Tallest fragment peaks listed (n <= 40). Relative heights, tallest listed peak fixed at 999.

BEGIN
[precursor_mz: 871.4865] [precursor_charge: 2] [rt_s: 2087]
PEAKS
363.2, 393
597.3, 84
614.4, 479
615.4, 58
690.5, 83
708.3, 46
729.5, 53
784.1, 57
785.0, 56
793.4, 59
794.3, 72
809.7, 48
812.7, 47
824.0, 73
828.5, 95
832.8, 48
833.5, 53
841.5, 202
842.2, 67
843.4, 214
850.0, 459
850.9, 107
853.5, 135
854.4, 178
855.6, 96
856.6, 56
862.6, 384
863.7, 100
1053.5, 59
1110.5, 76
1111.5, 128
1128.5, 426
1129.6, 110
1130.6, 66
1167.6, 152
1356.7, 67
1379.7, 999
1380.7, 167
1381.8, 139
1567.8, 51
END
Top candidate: [+229.1629]-RLDQVVLNPDGMR
Estimated confidence: 99%
Modified residues: a TMT 6/10/11-plex tag on the N-terminus
Formula: C71[13C]4H129N22[15N]O22S
Monoisotopic mass: 1740.9508 Da
Mass error: +4.4 ppm
Share of listed intensity explained: 63%
Backbone bonds with an ion: 7 of 12
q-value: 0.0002
Neutral mass: 1740.958 Da
Annotation:
- 363.2: y3
- 597.3: b3-NH3
- 614.4: b3
- 615.4: b3 isotope
- 690.5: b10^2
- 841.5: b5
- 862.6: parent-H2O^2
- 1053.5: b7
- 1110.5: y10-H2O
- 1111.5: y10-NH3
- 1128.5: y10
- 1129.6: y10 isotope
- 1167.6: b8
- 1356.7: y12
- 1379.7: b10
- 1380.7: b10 isotope
- 1567.8: b12

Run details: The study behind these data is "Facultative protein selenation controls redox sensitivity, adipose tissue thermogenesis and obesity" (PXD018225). The material is from Mus musculus. The protein sample was treated with trypsin for digestion. Data were collected with CID fragmentation on LTQ Orbitrap Velos. Expect fragment mass errors of up to 0.5 m/z.